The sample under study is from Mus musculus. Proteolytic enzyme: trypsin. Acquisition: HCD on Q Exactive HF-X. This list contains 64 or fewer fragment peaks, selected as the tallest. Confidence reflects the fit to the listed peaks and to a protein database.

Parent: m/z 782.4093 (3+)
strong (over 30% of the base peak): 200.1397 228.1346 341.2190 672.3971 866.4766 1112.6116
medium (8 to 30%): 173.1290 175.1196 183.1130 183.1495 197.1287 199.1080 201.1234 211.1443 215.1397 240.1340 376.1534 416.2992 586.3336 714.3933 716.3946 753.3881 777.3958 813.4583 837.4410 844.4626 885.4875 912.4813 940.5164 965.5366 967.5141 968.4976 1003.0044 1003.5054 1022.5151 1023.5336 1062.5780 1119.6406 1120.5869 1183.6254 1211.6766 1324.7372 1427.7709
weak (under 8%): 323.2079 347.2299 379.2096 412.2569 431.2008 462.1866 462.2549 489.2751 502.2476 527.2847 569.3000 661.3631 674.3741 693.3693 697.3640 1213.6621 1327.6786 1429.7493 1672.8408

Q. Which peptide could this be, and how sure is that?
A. NLLAGGFGGMCLVFVGHPLDTVK 99%

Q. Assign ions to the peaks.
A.
173.1290,internal TV-CO
183.1130,internal TV-H2O
183.1495,internal PL-CO
200.1397,a2
201.1234,internal TV
211.1443,internal PL
228.1346,b2
323.2079,b3-H2O
341.2190,b3
347.2299,y3
412.2569,b4
462.2549,y4
672.3971,y6
714.3933,y13 2+
866.4766,y8
965.5366,y9
1003.0044,y20 2+
1003.5054,y20 2+ 13C
1112.6116,y10
1211.6766,y11
1427.7709,y13
1672.8408,y16

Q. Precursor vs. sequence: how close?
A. The deviation from the calculated m/z of 782.4097 is -0.5 ppm.

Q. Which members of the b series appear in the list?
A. b2, b3 and b4.

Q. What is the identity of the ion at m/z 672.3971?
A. mz=672.3971; ion=y6; description=the last 6 residues (PLDTVK), charge 1+